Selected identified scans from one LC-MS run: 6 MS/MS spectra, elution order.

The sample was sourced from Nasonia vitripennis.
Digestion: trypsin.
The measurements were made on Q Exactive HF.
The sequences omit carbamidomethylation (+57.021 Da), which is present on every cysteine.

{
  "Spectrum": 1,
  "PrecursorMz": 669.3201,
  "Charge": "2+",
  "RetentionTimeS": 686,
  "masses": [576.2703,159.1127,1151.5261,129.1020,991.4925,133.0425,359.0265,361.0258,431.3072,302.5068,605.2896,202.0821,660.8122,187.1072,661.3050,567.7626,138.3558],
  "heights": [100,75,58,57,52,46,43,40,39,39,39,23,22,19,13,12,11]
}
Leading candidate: SVCGDCLDKRK (prob. 90%)
Mods: only the fixed ones
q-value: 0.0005
Fragment ions:
mz,ion
129.10,y1-H2O
133.04,imm(C(cam))
159.11,a2
187.11,b2
431.31,y3
576.27,y9++
991.49,y8
1151.53,y9

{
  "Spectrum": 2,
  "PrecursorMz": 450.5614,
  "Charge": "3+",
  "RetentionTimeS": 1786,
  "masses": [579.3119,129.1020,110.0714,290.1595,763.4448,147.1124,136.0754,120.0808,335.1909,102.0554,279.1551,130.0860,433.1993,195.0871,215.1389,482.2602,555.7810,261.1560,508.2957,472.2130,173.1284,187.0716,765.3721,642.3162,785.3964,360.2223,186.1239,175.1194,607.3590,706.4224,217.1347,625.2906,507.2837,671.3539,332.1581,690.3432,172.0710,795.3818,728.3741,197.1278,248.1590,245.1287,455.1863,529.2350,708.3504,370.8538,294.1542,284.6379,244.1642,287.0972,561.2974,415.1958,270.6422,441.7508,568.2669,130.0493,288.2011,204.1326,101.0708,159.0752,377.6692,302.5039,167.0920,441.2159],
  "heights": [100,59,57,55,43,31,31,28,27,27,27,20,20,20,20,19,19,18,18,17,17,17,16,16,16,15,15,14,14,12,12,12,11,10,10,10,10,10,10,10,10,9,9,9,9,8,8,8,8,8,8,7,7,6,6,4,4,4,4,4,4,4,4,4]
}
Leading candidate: GKDGNLGEPFSTK (prob. 99%)
Mods: none
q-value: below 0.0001
Fragment ions:
mz,ion
102.06,imm(E)
120.08,imm(F)
129.10,y1-H2O
130.09,y1-NH3
147.11,y1
186.12,b2
248.16,y2
284.64,b6-NH3++
287.10,internal DGN
290.16,y5++
332.16,internal PFS
335.19,y3
377.67,b8-NH3++
455.19,b5-NH3
472.21,b5
482.26,y4
561.30,y5-H2O
568.27,b6-NH3
579.31,y5
625.29,b7-NH3
642.32,b7
690.34,y6-H2O
708.35,y6
765.37,y7

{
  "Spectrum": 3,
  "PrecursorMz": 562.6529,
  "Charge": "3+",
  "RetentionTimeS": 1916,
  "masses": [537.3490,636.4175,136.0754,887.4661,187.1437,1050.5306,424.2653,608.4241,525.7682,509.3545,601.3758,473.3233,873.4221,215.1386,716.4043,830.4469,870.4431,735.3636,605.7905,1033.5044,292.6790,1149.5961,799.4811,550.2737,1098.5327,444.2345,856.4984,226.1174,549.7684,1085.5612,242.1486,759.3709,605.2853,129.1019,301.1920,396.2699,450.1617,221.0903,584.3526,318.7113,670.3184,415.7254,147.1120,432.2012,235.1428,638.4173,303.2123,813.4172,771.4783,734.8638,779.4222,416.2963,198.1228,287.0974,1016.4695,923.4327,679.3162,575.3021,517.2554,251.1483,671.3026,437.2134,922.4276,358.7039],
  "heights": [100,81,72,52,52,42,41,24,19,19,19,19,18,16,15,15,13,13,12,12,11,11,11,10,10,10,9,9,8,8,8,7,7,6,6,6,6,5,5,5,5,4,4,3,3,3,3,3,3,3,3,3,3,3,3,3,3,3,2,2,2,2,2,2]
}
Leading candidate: RGPLIVYGNDQGIRK (prob. 99%)
Mods: none
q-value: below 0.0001
Fragment ions:
mz,ion
129.10,y1-H2O
136.08,imm(Y)
147.11,y1
221.09,internal YG
287.10,internal GND
292.68,y5-NH3++
301.19,y5++
303.21,y2
318.71,b6++
358.70,y6++
396.27,a4
415.73,y7++
416.30,y3
424.27,b4
444.23,y8++
450.16,internal YGND
473.32,y4
509.35,a5
517.26,y9-NH3++
525.77,y9++
537.35,b5
575.30,y10++
584.35,y5-NH3
601.38,y5
608.42,a6
636.42,b6
716.40,y6
799.48,b7
813.42,y7-NH3
830.45,y7
856.50,b8
870.44,y8-NH3
887.47,y8
1033.50,y9-NH3
1050.53,y9
1085.56,b10
1149.60,y10

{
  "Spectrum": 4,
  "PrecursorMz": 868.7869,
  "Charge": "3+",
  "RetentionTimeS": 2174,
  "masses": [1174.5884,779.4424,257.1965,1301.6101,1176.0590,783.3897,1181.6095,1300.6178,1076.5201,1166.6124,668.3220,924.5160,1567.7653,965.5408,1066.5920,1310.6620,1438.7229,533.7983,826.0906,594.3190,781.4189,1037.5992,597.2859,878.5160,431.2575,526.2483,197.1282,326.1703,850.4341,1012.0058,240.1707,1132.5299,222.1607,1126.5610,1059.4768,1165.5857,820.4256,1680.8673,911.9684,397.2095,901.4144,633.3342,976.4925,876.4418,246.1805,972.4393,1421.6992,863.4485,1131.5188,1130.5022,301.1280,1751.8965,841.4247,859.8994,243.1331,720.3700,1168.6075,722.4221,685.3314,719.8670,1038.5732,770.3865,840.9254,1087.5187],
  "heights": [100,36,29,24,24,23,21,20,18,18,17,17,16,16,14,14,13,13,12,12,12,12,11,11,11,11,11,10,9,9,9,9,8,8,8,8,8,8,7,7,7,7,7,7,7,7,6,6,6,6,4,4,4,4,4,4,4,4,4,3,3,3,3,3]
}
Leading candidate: KKPVEAEAAIEQEDTSVGKYGQVK (prob. 99%)
Mods: none
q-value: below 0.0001
Fragment ions:
mz,ion
197.13,internal PV
240.17,b2-NH3
243.13,internal IE
246.18,y2
257.20,b2
326.17,internal PVE
397.21,internal PVEA
431.26,y4
526.25,internal PVEAE
533.80,y10++
594.32,y5
597.29,internal PVEAEA
719.87,y13++
720.37,y13++ M+1
722.42,y6
779.44,y7
783.39,y22+++
820.43,b15++
826.09,y23+++
840.93,y15++
841.42,y15++ M+1
876.44,y16++
878.52,y8
911.97,y17++
924.52,b9
965.54,y9
976.49,y18++
1012.01,y19++
1037.60,b10
1066.59,y10
1076.52,y20++
1165.59,y22-H2O++
1174.59,y22++
1181.61,y11
1310.66,y12
1421.70,y13-NH3
1438.72,y13
1567.77,y14
1680.87,y15
1751.90,y16

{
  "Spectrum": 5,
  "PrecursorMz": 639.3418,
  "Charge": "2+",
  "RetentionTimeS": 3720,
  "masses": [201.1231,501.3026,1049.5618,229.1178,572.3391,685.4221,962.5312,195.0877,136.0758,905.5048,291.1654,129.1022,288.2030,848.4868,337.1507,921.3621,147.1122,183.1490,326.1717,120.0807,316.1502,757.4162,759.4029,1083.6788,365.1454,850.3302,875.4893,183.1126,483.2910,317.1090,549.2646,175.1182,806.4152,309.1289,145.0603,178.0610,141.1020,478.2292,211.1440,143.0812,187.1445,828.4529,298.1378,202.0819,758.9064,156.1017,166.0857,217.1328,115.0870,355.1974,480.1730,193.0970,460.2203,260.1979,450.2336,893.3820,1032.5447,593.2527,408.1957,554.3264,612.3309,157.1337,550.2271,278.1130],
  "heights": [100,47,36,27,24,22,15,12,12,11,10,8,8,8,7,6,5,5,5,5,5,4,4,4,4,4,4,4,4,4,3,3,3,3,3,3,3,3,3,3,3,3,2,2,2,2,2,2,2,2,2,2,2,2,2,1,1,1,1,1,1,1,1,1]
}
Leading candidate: DISGGYLAPIGSK (prob. 99%)
Mods: none
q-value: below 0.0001
Fragment ions:
mz,ion
129.10,y1-H2O
136.08,imm(Y)
145.06,internal SG
147.11,y1
183.15,internal PI-CO
201.12,a2
202.08,internal SGG
211.14,internal PI
229.12,b2
278.11,internal GGY
291.17,y3
298.14,b3-H2O
316.15,b3
355.20,internal PIGS
365.15,internal SGGY
483.29,y5-H2O
501.30,y5
554.33,y6-H2O
572.34,y6
593.25,b6
685.42,y7
848.49,y8
905.50,y9
962.53,y10
1049.56,y11

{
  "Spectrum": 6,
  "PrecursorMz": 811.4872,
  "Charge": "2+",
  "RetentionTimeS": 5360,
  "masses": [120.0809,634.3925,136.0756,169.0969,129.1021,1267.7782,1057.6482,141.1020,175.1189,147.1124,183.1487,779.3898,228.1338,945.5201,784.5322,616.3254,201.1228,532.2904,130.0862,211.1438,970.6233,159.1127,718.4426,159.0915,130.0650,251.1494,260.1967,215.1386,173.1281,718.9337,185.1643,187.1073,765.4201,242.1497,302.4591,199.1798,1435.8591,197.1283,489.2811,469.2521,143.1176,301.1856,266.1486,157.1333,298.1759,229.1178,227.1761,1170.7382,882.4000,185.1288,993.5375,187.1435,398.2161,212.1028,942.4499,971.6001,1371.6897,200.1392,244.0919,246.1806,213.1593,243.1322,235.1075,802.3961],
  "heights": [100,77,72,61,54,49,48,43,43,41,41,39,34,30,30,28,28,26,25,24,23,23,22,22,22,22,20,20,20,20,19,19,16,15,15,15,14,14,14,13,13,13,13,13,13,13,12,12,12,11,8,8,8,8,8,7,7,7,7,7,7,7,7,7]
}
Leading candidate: SVPAPLSWGLQLIIK (prob. 99%)
Mods: none
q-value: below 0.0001
Fragment ions:
mz,ion
129.10,y1-H2O
130.09,y1-NH3
147.11,y1
159.09,imm(W)
159.11,a2
169.10,b2-H2O
187.11,b2
260.20,y2
266.15,b3-H2O
298.18,internal PLS
634.39,y11++
718.44,y13++
784.53,y7
970.62,y8
1057.65,y9
1170.74,y10
1267.78,y11
1435.86,y13